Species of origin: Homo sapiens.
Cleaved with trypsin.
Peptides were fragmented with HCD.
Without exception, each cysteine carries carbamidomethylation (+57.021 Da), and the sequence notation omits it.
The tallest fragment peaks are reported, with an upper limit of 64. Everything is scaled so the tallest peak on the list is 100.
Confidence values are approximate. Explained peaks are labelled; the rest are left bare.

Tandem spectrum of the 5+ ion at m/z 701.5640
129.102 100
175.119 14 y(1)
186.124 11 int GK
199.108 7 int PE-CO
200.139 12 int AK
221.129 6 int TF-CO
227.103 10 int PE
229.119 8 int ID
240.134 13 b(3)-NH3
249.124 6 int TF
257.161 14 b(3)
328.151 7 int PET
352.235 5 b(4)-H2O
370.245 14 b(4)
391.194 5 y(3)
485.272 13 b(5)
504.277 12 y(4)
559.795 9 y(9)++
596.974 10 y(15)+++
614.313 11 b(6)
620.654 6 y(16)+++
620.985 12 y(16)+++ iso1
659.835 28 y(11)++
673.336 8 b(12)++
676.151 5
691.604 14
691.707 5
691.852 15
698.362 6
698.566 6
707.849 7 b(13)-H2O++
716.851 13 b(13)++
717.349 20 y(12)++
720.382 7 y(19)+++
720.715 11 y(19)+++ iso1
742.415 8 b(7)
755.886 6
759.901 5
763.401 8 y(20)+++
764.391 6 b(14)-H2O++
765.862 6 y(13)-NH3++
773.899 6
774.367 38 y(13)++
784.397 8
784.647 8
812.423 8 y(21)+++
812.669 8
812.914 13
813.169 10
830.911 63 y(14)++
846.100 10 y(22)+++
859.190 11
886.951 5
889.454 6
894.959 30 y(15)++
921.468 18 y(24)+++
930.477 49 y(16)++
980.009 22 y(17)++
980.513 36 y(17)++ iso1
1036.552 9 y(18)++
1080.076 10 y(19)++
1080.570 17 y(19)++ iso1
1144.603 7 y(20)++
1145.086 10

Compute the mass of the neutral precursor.
3502.784 Da, which is the difference m/z − 1.00728 multiplied by 5.

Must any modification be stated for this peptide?
No, none to report.

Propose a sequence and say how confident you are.
AGKIDEKPETFESLVAKLNDAERELSEISER, near certain, 99%